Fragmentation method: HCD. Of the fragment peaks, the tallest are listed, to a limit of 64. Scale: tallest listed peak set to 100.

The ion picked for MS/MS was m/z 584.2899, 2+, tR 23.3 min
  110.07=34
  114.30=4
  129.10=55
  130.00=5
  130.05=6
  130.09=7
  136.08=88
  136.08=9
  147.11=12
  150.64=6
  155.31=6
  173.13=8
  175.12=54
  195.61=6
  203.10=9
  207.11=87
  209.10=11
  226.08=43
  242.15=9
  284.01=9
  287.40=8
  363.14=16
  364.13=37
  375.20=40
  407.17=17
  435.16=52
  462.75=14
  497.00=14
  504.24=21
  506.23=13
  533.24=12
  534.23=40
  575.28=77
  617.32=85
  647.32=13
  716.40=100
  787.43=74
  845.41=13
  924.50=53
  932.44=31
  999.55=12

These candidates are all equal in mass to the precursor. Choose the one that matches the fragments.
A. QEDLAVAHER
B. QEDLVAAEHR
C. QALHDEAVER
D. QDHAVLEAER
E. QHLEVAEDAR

Choose D, QDHAVLEAER. Matched b and y ion counts: 1 for A, 1 for B, 1 for C, 8 for D and 1 for E.

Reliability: near certain, 99%
Labelled peaks: 110.07 [imm H], 175.12 [y1], 209.10 [int HA], 226.08 [b2-H2O], 363.14 [b3-H2O], 364.13 [b3-NH3], 375.20 [y3], 435.16 [b4-NH3], 462.75 [y8²⁺], 504.24 [y4], 533.24 [b5-H2O], 534.23 [b5-NH3], 575.28 [prec-H2O²⁺], 617.32 [y5], 647.32 [b6-NH3], 716.40 [y6], 787.43 [y7], 924.50 [y8]